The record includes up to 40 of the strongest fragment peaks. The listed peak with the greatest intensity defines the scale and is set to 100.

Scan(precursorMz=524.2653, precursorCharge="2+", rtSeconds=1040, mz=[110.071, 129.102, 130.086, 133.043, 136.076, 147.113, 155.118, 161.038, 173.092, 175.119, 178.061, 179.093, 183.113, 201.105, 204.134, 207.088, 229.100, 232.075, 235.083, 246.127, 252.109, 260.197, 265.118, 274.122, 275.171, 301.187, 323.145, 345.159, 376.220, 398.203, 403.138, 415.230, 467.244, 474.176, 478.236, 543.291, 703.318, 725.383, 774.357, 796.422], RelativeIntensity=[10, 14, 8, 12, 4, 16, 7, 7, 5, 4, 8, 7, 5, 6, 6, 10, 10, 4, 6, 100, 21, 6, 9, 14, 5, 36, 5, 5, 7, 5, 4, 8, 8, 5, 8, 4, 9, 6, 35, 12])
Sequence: (cam)-GHAYSVTGAK
Estimated confidence: likely
Competing matches: GH(cam)AYSVTGAK (unlikely)
The peaks do not settle the modification site.
Annotation, taking the likeliest candidate: H immonium (110.071) | y(1)-18 (129.102) | y(1)-17 (130.086) | Y immonium (136.076) | y(1) (147.113) | b(2) (252.109) | y(3) (275.171) | b(3) (323.145) | y(4) (376.220) | y(9)(2+) (467.244) | y(7) (725.383) | y(8) (796.422)

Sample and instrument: The study's record names Homo sapiens and Mus musculus. SDC lysis, single-step reduction/alkylation, tryptic digestion (iST); phosphopeptides enriched with TiO2 (EasyPhos); single-run LC-MS/MS without prefractionation on Q Exactive. Sample conditions: material: pancreatic islets. The enzyme used for digestion was trypsin. Recorded with HCD fragmentation (instrument: Q Exactive).